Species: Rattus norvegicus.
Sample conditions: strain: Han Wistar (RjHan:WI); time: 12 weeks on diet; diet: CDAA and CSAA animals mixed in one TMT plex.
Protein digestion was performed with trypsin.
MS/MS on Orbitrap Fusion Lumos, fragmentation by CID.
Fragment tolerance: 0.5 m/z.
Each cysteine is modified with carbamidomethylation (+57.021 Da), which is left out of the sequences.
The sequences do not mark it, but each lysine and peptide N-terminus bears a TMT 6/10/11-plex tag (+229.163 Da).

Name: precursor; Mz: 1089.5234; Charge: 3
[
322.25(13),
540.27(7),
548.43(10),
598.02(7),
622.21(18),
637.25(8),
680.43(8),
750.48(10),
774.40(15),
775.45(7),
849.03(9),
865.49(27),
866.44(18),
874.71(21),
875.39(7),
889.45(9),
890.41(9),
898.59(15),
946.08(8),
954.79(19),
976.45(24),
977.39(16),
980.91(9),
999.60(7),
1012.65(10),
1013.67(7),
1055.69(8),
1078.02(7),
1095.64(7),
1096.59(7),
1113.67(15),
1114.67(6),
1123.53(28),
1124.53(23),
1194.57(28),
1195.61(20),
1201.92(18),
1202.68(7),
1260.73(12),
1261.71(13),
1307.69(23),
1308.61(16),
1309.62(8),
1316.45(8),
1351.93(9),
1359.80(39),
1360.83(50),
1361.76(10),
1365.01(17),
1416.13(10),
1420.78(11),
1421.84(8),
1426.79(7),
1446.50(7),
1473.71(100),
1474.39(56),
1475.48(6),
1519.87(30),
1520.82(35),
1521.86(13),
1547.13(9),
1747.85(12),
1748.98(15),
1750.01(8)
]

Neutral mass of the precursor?
Mass (neutral) 3265.548 Da, computed as (m/z − 1.00728) × 3.

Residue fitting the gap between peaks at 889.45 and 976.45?
They sit 87.00 apart, and that matches serine (S) (residue mass 87.03).

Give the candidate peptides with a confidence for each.
FYPLDFTFVCPTEIIAFSDHAEDFR [very strong]

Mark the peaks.
322.25 = y(2) | 540.27 = b(2) | 598.02 = y(10)^2 | 637.25 = y(5) | 680.43 = b(9)^2 | 750.48 = b(4) | 774.40 = y(6) | 865.49 = b(5) | 866.44 = b(5) iso1 | 874.71 = y(15)^2 | 889.45 = y(7) | 954.79 = y(16)^2 | 976.45 = y(8) | 977.39 = y(8) iso1 | 980.91 = b(14)^2 | 1012.65 = b(6) | 1013.67 = b(6) iso1 | 1095.64 = b(7)-H2O | 1113.67 = b(7) | 1114.67 = b(7) iso1 | 1123.53 = y(9) | 1124.53 = y(9) iso1 | 1194.57 = y(10) | 1195.61 = y(10) iso1 | 1201.92 = y(20)^2 | 1260.73 = b(8) | 1307.69 = y(11) | 1308.61 = y(11) iso1 | 1359.80 = b(9) | 1416.13 = b(22)^2 | 1420.78 = y(12) | 1421.84 = y(12) iso1 | 1519.87 = b(10) | 1520.82 = b(10) iso1 | 1547.13 = b(24)^2 | 1747.85 = y(15) | 1748.98 = y(15) iso1

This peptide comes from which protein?
Peroxiredoxin-2 (Prdx2, P35704), residues 42 to 66; number of other genes with the same peptide: 1.

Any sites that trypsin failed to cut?
Missed sites: 0.

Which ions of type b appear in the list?
b2, b4, b5, b6, b7, b8, b9, b10, b14, b22 and b24.